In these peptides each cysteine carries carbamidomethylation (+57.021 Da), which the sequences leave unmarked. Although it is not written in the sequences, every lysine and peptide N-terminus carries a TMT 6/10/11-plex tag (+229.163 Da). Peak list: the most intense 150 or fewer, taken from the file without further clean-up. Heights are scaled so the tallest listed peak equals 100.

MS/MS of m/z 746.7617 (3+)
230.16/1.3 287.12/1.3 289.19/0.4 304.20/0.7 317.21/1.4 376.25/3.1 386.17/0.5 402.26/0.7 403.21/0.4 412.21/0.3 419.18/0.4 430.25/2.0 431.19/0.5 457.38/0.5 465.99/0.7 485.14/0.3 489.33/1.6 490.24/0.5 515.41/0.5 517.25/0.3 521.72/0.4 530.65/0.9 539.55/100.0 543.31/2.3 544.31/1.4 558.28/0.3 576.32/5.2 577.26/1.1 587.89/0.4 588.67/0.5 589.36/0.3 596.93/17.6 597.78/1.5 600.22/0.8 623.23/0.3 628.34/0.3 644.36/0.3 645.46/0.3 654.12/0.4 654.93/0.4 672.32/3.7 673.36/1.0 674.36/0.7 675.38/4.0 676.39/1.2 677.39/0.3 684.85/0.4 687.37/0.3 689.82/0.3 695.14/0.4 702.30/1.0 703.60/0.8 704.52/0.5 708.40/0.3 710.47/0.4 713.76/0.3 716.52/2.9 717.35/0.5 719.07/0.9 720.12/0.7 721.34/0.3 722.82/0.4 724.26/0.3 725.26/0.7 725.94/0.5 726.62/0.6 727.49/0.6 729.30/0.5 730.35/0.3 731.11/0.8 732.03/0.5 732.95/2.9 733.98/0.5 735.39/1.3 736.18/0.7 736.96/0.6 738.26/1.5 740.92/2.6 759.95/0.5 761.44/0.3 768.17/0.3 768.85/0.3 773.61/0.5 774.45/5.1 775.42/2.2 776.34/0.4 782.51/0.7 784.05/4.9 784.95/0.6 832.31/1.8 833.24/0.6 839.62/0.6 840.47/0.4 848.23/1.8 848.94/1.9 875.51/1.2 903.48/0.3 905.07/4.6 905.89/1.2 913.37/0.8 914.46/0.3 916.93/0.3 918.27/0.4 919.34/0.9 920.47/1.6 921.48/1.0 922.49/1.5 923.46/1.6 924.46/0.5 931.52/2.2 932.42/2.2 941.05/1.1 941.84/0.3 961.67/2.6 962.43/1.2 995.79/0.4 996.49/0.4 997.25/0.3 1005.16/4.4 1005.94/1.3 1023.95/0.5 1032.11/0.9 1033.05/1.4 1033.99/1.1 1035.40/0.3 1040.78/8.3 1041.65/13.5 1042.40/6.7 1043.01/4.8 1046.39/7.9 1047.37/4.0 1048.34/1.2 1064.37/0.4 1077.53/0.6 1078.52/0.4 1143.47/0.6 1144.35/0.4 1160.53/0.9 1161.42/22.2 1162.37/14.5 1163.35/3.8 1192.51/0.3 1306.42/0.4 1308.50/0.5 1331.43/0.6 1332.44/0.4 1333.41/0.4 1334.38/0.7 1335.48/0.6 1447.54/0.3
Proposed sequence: SIIECVDDFRVVSLK
Reliability: confident, 99%
Chemical formula: C94[13C]8H170N22[15N]2O29S
Theoretical neutral mass: 2237.2495 Da
Share of listed intensity explained: 63%
Backbone bonds with an ion: 11 of 14
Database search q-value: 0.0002
Species: Homo sapiens
Observed mass: 2237.263 Da
Fragment assignments: 376.25 y1 | 430.25 b2 | 431.19 b2 isotope | 539.55 y7++ | 543.31 b3 | 576.32 y3 | 577.26 y3 isotope | 596.93 y8++ | 672.32 b4 | 673.36 b4 isotope | 675.38 y4 | 676.39 y4 isotope | 732.95 b10++ | 740.92 parent-H2O+++ | 774.45 y5 | 775.42 y5 isotope | 784.05 y11++ | 905.07 y13++ | 931.52 b6 | 961.67 y14++ | 1046.39 b7 | 1047.37 b7 isotope | 1161.42 b8 | 1162.37 b8 isotope

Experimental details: The sample originates from Homo sapiens. Conditions of this sample: material: cultured cells (cell lysate); medium: RPMI with 10% FBS. Peptides were generated by digestion with trypsin. Which instrument and fragmentation? Orbitrap Fusion Lumos and CID. Low-resolution MS/MS; allow 0.5 m/z on fragment masses.